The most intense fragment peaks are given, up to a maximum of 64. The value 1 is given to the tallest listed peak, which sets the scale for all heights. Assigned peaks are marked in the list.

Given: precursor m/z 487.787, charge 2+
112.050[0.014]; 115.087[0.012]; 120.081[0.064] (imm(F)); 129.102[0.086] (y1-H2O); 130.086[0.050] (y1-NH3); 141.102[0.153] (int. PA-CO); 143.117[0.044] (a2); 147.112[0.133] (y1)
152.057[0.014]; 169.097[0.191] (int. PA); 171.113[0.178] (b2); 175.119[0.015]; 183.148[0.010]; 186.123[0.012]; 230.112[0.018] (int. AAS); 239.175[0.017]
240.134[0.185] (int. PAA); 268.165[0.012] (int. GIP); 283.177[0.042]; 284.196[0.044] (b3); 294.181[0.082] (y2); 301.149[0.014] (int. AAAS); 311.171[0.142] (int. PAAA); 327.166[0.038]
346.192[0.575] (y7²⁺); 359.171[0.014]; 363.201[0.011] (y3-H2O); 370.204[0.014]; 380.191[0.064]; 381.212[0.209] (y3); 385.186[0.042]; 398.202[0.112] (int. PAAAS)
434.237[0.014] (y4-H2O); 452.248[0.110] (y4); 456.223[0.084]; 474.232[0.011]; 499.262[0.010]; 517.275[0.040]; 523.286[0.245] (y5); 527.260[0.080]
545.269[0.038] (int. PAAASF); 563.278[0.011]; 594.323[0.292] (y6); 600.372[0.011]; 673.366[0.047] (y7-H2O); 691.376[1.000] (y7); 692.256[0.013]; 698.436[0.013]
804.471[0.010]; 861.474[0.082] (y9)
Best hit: LGIPAAASFK, very high
Elemental formula: C46H75N11O12
Monoisotopic mass: 973.5597 Da
Backbone bonds with an ion: 9 of 9
Protein: Bifunctional purine biosynthesis protein ATIC (ATIC, P31939)
Protein's organism: Homo sapiens

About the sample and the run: Taxon: Homo sapiens. Experimental condition: run type: fraction series; strain: HCCLM3; material: cells; health: hepatocellular carcinoma; method: Q Exactive, data-dependent LC-MS/MS. Fragmentation = HCD.